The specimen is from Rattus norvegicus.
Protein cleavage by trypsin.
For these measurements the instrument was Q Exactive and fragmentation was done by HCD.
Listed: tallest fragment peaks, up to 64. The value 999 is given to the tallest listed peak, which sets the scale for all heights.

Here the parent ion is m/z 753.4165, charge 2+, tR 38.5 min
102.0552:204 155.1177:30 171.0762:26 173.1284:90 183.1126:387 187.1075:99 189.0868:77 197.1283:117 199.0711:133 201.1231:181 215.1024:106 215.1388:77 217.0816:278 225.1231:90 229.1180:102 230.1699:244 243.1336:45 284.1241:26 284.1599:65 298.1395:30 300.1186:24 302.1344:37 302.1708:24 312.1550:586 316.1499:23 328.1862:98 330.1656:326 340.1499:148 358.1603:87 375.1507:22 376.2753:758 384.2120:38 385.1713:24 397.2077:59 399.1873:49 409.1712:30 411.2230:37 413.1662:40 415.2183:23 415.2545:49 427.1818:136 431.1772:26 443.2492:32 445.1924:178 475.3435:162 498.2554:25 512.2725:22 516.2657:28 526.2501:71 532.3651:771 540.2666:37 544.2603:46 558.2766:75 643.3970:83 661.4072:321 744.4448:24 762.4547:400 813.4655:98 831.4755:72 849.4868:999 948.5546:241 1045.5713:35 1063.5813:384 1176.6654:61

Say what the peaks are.
* 376.2753 = y(1)
* 475.3435 = y(2)
* 532.3651 = y(3)
* 661.4072 = y(4)
* 762.4547 = y(5)
* 849.4868 = y(6)
* 948.5546 = y(7)
* 1063.5813 = y(8)
* 1176.6654 = y(9)
* 201.1231 = b(2)
* 330.1656 = b(3)
* 443.2492 = b(4)
* 558.2766 = b(5)
* 643.3970 = y(4)-H2O
* 744.4448 = y(5)-H2O
* 831.4755 = y(6)-H2O
* 1045.5713 = y(8)-H2O
* 183.1126 = b(2)-H2O
* 312.1550 = b(3)-H2O
* 540.2666 = b(5)-H2O
* 173.1284 = a(2)
* 302.1708 = a(3)
* 415.2545 = a(4)
* 171.0762 = internal-ST-H2O
* 187.1075 = internal-VS
* 189.0868 = internal-ST
* 199.0711 = internal-SE-H2O
* 215.1024 = internal-DV
* 215.1388 = internal-EI-CO
* 217.0816 = internal-SE
* 225.1231 = internal-EI-H2O
* 229.1180 = internal-ID
* 243.1336 = internal-EI
* 284.1241 = internal-DVS-H2O
* 302.1344 = internal-DVS
* 328.1862 = internal-IDV
* 340.1499 = internal-EID-H2O
* 358.1603 = internal-EID
* 375.1507 = internal-STEG
* 415.2183 = internal-IDVS
* 445.1924 = internal-SEID
* 102.0552 = E immonium
* 230.1699 = whole tag

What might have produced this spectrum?
LSEIDVSTEGVK[+229.1629] (0.99)

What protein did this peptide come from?
EF-hand domain-containing protein D2 (Efhd2, Q4FZY0), residues 176 to 187.

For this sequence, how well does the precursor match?
The expected m/z is 753.4166, making the error -0.2 ppm.

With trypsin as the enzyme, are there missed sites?
No site was missed.